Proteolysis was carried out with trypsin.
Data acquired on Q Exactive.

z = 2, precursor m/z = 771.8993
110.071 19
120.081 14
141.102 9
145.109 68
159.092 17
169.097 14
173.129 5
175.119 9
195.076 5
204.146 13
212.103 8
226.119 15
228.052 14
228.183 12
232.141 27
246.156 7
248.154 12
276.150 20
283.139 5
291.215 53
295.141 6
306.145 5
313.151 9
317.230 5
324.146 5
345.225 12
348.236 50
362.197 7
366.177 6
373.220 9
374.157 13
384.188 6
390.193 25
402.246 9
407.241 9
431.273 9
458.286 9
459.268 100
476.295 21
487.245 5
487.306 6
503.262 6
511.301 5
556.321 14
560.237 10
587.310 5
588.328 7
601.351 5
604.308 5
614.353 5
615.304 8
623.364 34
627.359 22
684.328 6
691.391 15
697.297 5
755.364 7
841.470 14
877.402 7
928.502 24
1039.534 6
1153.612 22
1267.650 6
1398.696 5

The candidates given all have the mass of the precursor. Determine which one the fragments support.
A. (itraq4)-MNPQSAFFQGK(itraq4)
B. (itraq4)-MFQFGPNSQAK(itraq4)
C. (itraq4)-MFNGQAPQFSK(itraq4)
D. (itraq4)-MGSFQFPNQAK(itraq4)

Answer: A, (itraq4)-MNPQSAFFQGK(itraq4).

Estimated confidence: confident, 99%
Fragment assignments:
- y1 +K(itraq4), 291.215
- y2 +G, 348.236
- y3 +Q, 476.295
- y4 +F, 623.364
- y6 +AF, 841.470
- y7 +S, 928.502
- y9 +PQ, 1153.612
- y10 +N, 1267.650
- b1 +(itraq4)-M, 276.150
- b2 +N, 390.193
- b3 +P, 487.245
- b4 +Q, 615.304
- y3-H2O, 458.286
- y3-NH3, 459.268
- y8-NH3, 1039.534
- b5-H2O, 684.328
- b6-H2O, 755.364
- a1, 248.154
- a2, 362.197
- a4, 587.310
- int. NP, 212.103
- int. PQ, 226.119
- int. PQS-H2O, 295.141
- int. SAF, 306.145
- int. PQS, 313.151
- int. PQSA, 384.188
- imm F, 120.081
- whole tag, 145.109